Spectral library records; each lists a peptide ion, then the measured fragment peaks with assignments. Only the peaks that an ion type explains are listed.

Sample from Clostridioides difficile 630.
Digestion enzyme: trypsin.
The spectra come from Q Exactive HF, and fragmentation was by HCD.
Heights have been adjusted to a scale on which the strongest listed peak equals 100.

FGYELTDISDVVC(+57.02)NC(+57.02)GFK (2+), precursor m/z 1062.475
120.081|42.2 = imm. F
129.103|11.2 = y1-H2O
136.076|100.0 = imm. Y
147.112|7.9 = y1
193.097|13.5 = int GY-CO
201.122|7.7 = int IS
221.092|25.7 = int GY
293.114|20.8 = int YE
350.135|22.7 = int GYE
368.161|32.6 = b3
497.204|28.6 = b4
511.236|9.6 = y4
608.252|9.4 = y5-NH3
625.276|25.1 = y5
785.309|61.0 = y6
808.359|8.2 = b7-H2O
826.364|9.1 = b7
884.379|53.7 = y7
983.445|37.9 = y8
1098.471|24.1 = y9
1185.502|86.9 = y10
1298.584|13.6 = y11
1413.618|37.5 = y12
1514.664|43.7 = y13
Reliability: high